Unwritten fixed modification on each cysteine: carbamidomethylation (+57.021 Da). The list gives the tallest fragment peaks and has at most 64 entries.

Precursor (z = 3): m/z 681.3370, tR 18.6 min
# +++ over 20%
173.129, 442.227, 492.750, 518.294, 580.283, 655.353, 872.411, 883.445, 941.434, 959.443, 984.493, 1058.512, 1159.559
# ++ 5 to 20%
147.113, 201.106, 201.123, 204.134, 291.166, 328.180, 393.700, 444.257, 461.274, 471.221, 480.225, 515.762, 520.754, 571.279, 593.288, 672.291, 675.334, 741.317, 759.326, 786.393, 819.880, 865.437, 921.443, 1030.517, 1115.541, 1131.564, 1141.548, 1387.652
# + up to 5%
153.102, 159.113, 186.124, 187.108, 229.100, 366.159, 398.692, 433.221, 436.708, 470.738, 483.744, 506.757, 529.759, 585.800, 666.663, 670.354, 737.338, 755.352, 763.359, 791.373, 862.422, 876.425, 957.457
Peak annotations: 147.113 = y1 +K | 204.134 = y2 +G | 291.166 = y3 +S | 461.274 = y5 +GI | 518.294 = y6 +G | 655.353 = y7 +H | 328.180 = y7(2+) | 786.393 = y8 +M | 393.700 = y8(2+) | 883.445 = y9 +P | 442.227 = y9(2+) | 984.493 = y10 +T | 492.750 = y10(2+) | 585.800 = y12(2+) +SV | 921.443 = y18(2+) | 201.123 = b2 +TV | 444.257 = b4 +SR | 670.354 = b6 +PE | 872.411 = b8 +SD | 436.708 = b8(2+) | 959.443 = b9 +S | 480.225 = b9(2+) | 1058.512 = b10 +V | 529.759 = b10(2+) | 1159.559 = b11 +T | 580.283 = b11(2+) | 1387.652 = b13 +PM | 791.373 = b15(2+) +HG | 819.880 = b16(2+) +G | 876.425 = b17(2+) +I | 186.124 = y2-H2O | 187.108 = y2-NH3 | 865.437 = y9-H2O | 433.221 = y9-H2O(2+) | 483.744 = y10-H2O(2+) | 941.434 = b9-H2O | 471.221 = b9-H2O(2+) | 520.754 = b10-H2O(2+) | 1141.548 = b11-H2O | 571.279 = b11-H2O(2+) | 173.129 = a2 | 1030.517 = a10 | 1131.564 = a11 | 675.334 = precursor-H2O(3+) | 201.106 = internal PM-CO | 229.100 = internal PM | 366.159 = internal PMH | 593.288 = internal PMHGGI
Sequence: TVSRPESDSVTPMHGGISGK
Confidence: high
PTMs: none; Precursor mass error: -0.3 ppm; Matched intensity: 91%; Precursor neutral mass: 2040.989 Da; Residues the ladder does not order: T1-V2, S3-R4, P5-E6, S7-D8

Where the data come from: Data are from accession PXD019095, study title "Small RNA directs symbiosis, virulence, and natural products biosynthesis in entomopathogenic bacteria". Material from Photorhabdus laumondii was analysed. Proteolysis was carried out with trypsin. Mass spectrometer used: Q Exactive.